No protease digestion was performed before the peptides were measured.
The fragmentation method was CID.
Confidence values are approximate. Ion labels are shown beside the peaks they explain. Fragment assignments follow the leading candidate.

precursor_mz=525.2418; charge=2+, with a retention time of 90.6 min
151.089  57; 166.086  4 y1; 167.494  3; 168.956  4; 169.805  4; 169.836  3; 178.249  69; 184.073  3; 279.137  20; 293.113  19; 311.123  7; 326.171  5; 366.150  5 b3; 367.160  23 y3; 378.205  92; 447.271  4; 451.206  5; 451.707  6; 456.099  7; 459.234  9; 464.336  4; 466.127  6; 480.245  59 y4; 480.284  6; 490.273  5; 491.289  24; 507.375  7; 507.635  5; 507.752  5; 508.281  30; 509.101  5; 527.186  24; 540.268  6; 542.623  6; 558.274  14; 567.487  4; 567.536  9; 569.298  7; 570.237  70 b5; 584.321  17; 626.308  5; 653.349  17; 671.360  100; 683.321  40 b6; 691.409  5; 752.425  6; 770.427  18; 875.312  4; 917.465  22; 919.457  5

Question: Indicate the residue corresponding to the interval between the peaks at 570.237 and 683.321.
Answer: The spacing comes out at 113.084. That corresponds to leucine or isoleucine (L/I), residue mass 113.084.

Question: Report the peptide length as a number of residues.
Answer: The peptide has 9 residues.

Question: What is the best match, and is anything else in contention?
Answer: AYMGFINSF (95%)

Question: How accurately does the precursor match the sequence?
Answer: A theoretical m/z of 525.2417 puts the error at +0.2 ppm.